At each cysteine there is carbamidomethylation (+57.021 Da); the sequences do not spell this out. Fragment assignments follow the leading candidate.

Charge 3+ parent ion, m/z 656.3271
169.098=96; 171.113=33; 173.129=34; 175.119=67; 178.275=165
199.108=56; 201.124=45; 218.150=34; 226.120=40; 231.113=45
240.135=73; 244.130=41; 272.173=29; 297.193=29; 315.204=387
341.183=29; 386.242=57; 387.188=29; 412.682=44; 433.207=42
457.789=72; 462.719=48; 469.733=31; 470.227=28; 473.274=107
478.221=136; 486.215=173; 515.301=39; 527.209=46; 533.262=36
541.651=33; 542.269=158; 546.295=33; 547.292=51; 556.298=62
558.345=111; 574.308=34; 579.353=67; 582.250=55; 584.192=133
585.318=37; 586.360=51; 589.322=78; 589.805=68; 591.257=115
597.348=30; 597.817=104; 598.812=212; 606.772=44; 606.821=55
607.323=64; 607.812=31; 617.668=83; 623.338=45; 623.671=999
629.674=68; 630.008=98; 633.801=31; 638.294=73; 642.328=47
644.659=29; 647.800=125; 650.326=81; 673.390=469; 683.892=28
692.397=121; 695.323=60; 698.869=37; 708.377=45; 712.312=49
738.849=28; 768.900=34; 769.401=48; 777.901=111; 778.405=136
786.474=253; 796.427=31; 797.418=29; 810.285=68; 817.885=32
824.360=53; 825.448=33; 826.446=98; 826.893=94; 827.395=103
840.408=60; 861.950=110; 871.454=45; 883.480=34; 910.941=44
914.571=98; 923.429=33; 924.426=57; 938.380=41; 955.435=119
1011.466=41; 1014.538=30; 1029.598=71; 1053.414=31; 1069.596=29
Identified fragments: 218.150 y_2, 315.204 y_3, 386.242 y_4, 473.274 y_5, 586.360 y_6, 673.390 y_7, 786.474 y_8, 914.571 y_9, 457.789 y_9^2, 1029.598 y_10, 515.301 y_10^2, 579.353 y_11^2, 692.397 y_13^2, 574.308 y_15^3, 584.192 b_4, 810.285 b_6, 938.380 b_7, 1053.414 b_8, 527.209 b_8^2, 591.257 b_9^2, 647.800 b_10^2, 826.893 b_14^2, 910.941 b_16^2, 201.124 y_2-NH3, 297.193 y_3-H2O, 486.215 b_4-H3PO4, 712.312 b_6-H3PO4, 840.408 b_7-H3PO4, 955.435 b_8-H3PO4, 478.221 b_8-H3PO4^2, 542.269 b_9-H3PO4^2, 582.250 b_9-H2O^2, 598.812 b_10-H3PO4^2, 642.328 b_11-H3PO4^2, 698.869 b_12-H3PO4^2, 738.849 b_12-H2O^2, 777.901 b_14-H3PO4^2, 817.885 b_14-H2O^2, 861.950 b_16-H3PO4^2, 623.671 p-H3PO4^3, 650.326 p-H2O^3, 169.098 internal-AP, 240.135 internal-APA, 244.130 internal-KD, 470.227 internal-PEKD, 778.405 b_14-H3PO4^2 M+1, 827.395 b_14^2 M+1
Leading candidate: MDRT(ph)PEKDKISLSAPAK (very strong, 99%)
Mods: phosphorylation on T4 | Elemental formula: C80H140N23O30PS | Theoretical neutral mass: 1965.9595 Da | Explained intensity: 67% | Observed mass: 1965.959 Da

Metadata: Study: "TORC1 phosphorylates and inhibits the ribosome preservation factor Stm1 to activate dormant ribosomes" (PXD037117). The study's record names Saccharomyces cerevisiae and Homo sapiens. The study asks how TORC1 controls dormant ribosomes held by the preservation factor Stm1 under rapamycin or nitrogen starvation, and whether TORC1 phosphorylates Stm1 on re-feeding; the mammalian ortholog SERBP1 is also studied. Recorded for this sample: extract: phosphopeptides (Fe(III)-IMAC enrichment). The data come from Orbitrap Fusion Lumos.